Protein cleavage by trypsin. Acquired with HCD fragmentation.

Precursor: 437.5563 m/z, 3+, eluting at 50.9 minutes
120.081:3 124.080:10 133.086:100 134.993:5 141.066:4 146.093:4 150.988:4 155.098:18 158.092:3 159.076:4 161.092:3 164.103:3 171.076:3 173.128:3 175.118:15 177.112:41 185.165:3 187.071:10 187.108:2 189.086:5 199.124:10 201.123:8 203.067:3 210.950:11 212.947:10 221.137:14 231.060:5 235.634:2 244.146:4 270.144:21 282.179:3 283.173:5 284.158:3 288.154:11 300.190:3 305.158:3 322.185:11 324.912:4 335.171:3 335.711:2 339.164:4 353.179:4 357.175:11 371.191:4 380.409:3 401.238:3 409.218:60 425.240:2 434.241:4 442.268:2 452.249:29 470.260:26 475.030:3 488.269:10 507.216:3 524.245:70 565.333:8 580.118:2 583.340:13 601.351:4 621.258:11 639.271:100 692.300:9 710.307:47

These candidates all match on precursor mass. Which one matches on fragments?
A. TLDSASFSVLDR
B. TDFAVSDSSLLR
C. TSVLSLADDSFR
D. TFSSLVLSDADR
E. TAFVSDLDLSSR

C
Totals of matched b and y ions: 1 for A, 1 for B, 11 for C, 2 for D and 1 for E.

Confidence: near certain
Assignments:
120.081: F immonium
158.092: y1-NH3
159.076: internal-AD-CO
161.092: a2
171.076: b2-H2O
173.128: internal-LS-CO
175.118: y1
187.071: internal-AD
187.108: internal-SV
189.086: b2
201.123: internal-LS
203.067: internal-DS
231.060: internal-DD
270.144: b3-H2O
282.179: internal-SVL-H2O
288.154: b3
300.190: internal-SVL
305.158: y2-NH3
322.185: y2
401.238: b4
409.218: y3
470.260: b5-H2O
488.269: b5
507.216: y4-NH3
524.245: y4
583.340: b6-H2O
601.351: b6
621.258: y5-H2O
639.271: y5
692.300: y6-H2O
710.307: y6